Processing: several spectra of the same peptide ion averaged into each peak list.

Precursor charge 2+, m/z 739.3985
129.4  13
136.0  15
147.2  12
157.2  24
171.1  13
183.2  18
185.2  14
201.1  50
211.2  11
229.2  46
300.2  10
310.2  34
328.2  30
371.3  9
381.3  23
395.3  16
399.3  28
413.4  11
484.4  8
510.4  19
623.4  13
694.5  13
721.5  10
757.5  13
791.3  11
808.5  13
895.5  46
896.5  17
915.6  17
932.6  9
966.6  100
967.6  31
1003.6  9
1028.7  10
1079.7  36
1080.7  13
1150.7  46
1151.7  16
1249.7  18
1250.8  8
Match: EVVAIASNALDTFK (confidence 0.99)
PTMs: none
Chemical formula: C66H108N16O22
Theoretical neutral mass: 1476.7824 Da
Share of listed intensity explained: 78%
Cleavages seen: 11 of 13
Residues the ladder does not order: E1-V2, T12-F13
Identified fragments: 147.2: y1, 201.1: a2, 211.2: b2-H2O, 229.2: b2, 300.2: a3, 310.2: b3-H2O, 328.2: b3, 371.3: a4, 381.3: b4-H2O, 395.3: y3, 399.3: b4, 484.4: a5, 510.4: y4, 623.4: y5, 694.5: y6, 808.5: y7, 895.5: y8, 896.5: y8 isotope, 966.6: y9, 967.6: y9 isotope, 1079.7: y10, 1080.7: y10 isotope, 1150.7: y11, 1151.7: y11 isotope, 1249.7: y12, 1250.8: y12 isotope

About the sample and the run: Sample: Zea mays. Fragmentation was carried out by HCD. Fragment tolerance: 0.5 m/z.